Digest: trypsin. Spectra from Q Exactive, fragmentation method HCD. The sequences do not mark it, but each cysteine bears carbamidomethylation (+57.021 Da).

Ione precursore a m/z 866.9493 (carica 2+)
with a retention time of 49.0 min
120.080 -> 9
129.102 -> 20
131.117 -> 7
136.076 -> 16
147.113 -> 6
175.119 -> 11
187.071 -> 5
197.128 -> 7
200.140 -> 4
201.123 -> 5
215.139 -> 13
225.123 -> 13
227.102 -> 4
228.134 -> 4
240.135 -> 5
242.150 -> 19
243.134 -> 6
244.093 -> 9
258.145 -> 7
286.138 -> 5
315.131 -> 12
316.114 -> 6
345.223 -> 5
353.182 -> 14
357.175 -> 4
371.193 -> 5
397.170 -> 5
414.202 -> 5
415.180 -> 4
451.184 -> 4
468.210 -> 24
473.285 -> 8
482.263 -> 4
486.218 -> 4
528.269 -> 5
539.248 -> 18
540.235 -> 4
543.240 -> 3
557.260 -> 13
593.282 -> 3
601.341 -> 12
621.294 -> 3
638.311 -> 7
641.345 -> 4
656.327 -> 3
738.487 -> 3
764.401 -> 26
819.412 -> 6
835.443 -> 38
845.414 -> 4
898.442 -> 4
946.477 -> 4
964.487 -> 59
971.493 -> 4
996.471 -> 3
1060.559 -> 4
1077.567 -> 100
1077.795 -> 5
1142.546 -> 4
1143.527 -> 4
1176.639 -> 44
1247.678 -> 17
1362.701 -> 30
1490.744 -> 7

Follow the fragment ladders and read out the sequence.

The uncharged mass of the precursor at m/z 866.9493 (2+) is 1731.884 Da.

Beginning at water plus a proton (19.018), read the y ions from the C-terminus:
y1 175.119: +156.101 = R
y3 345.223: +170.104 = maybe A + V, or G + L/I; order not shown
y4 473.285: +128.062 = Q
y5 601.341: +128.056 = Q
y6 764.401: +163.060 = Y
y7 835.443: +71.042 = A
y8 964.487: +129.044 = E
y9 1077.567: +113.080 = L/I
y10 1176.639: +99.072 = V
y11 1247.678: +71.039 = A
y12 1362.701: +115.023 = D
y13 1490.744: +128.043 = Q
Remaining mass between the last y ion and MH+: 242.15 = maybe K + N; order not shown

b ladder (N-terminus first), start = proton (1.007):
b2 243.134: +242.127 = maybe E + L/I, or K + N; order not shown
b3 371.193: +128.059 = Q
b4 486.218: +115.025 = D
b5 557.260: +71.042 = A
b6 656.327: +99.067 = V
b8 898.442: +242.115 = maybe E + L/I, or N + Q; order not shown

What the steps support is <242.127>QDAVLEAYQQ<170.104>R; they leave the rest open. Mass does not tell L from I, so L stands for either.

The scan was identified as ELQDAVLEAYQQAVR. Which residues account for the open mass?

- EL: calculated 242.127, observed 242.127
- AV: calculated 170.106, observed 170.104
Calculated mass 1731.879 Da; observed 1731.884 Da.

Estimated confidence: 99%
Interpreted peaks: {"y9": 1077.567, "y8": 964.487, "y10": 1176.639, "y7": 835.443, "y12": 1362.701, "y6": 764.401, "b4-18": 468.210, "internal LQ": 242.150, "b5-18": 539.248, "y11": 1247.678, "Y immonium": 136.076, "b3-18": 353.182, "b5": 557.260, "a2": 215.139, "b2-18": 225.123, "internal QDA": 315.131, "y5": 601.341, "y1": 175.119, "internal QD": 244.093, "y4": 473.285, "b6-18": 638.311, "y13": 1490.744, "b2": 243.134, "b3": 371.193, "y3": 345.223, "internal QDAV": 414.202, "internal DAV": 286.138, "internal DA": 187.071, "internal LQD": 357.175, "y8-18": 946.477, "b8": 898.442, "b4": 486.218, "y9-17": 1060.559, "b5-17": 540.235, "b6": 656.327}